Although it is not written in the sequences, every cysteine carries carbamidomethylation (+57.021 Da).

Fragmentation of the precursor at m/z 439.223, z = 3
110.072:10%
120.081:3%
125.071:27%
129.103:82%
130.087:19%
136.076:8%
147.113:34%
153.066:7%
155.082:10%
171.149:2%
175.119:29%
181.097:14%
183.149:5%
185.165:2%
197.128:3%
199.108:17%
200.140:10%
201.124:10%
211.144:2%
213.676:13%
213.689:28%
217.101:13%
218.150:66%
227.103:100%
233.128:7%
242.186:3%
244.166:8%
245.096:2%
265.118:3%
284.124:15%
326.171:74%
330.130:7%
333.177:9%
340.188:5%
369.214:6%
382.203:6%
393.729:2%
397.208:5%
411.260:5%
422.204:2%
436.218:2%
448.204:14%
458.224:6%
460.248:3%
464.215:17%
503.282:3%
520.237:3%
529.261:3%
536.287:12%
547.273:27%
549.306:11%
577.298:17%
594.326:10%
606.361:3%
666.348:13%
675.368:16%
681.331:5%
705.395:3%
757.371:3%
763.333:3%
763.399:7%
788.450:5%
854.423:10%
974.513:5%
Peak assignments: 147.113 (y1) | 218.150 (y2) | 333.177 (y3) | 448.204 (y4) | 547.273 (y5) | 675.368 (y6) | 788.450 (y7) | 974.513 (y9) | 536.287 (y10++) | 245.096 (b2) | 129.103 (y1-H2O) | 130.087 (y1-NH3) | 200.140 (y2-H2O) | 201.124 (y2-NH3) | 529.261 (y5-H2O) | 181.097 (b2-CH4SO) | 464.215 (b5-CH4SO) | 577.298 (b6-CH4SO) | 705.395 (b7-CH4SO) | 217.101 (a2) | 284.124 (int. PGE) | 330.130 (int. VDD) | 397.208 (int. PGEI) | 458.224 (int. KVDD)
Possible identities:
  M(+15.99)PPGEIKVDDAK (very high)
Intensity explained: 47%; Cleavages seen: 9 of 11; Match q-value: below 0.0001; Order taken from the database: M1-P2, G4-E5

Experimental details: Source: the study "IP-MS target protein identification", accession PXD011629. Sample conditions: material: SDS-PAGE gel band of immunoprecipitate; treatment: immunoprecipitation with monoclonal antibody; extract: antibody pull-down, in-gel digest. For digestion, trypsin was used. Peptide fragmentation: HCD.